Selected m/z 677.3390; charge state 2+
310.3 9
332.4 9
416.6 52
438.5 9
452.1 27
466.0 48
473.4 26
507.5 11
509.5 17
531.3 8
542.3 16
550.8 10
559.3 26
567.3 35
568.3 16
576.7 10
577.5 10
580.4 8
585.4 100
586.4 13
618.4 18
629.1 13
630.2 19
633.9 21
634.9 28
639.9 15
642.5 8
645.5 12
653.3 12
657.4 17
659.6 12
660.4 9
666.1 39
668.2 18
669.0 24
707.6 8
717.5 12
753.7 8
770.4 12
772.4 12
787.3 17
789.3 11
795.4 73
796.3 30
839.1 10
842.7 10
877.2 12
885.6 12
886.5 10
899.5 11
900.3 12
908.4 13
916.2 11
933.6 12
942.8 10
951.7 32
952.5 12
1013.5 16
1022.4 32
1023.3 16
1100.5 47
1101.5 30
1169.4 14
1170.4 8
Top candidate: AIM[Oxidation]NLDIEQYK
How sure: 99%
Lower-ranked matches: none close
Modifications: oxidation on M3
Formula: C59H96N14O20S
Precursor error: -0.9 ppm
Cleavages seen: 5 of 10
Taxon: Bemisia tabaci
Residues the ladder does not order: A1-I2, D6-I7, E8-K11
What each peak is:
310.3 9 ?
332.4 9 ?
416.6 52 ?
438.5 9 ?
452.1 27 ?
466.0 48 ?
473.4 26 ?
507.5 11 ?
509.5 17 ?
531.3 8 a5
542.3 16 b5-NH3
550.8 10 ?
559.3 26 b5
567.3 35 y4
568.3 16 y4 isotope
576.7 10 ?
577.5 10 ?
580.4 8 ?
585.4 100 y9++
586.4 13 ?
618.4 18 ?
629.1 13 ?
630.2 19 ?
633.9 21 ?
634.9 28 ?
639.9 15 ?
642.5 8 ?
645.5 12 ?
653.3 12 ?
657.4 17 ?
659.6 12 ?
660.4 9 ?
666.1 39 ?
668.2 18 p-H2O++
669.0 24 ?
707.6 8 ?
717.5 12 ?
753.7 8 ?
770.4 12 b7-NH3
772.4 12 ?
787.3 17 b7
789.3 11 ?
795.4 73 y6
796.3 30 y6 isotope
839.1 10 ?
842.7 10 ?
877.2 12 ?
885.6 12 ?
886.5 10 ?
899.5 11 ?
900.3 12 ?
908.4 13 y7
916.2 11 ?
933.6 12 ?
942.8 10 ?
951.7 32 ?
952.5 12 ?
1013.5 16 ?
1022.4 32 y8
1023.3 16 y8 isotope
1100.5 47 ?
1101.5 30 ?
1169.4 14 y9
1170.4 8 y9 isotope

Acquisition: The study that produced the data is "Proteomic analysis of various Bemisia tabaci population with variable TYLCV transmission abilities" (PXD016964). Material from Bemisia tabaci was analysed. Recorded for this sample: material: whole adult insects; medium: cotton seedlings. Digestion enzyme: trypsin. Source instrument: LTQ Orbitrap Velos. Fragments were measured at unit resolution, so match them within 0.5 m/z.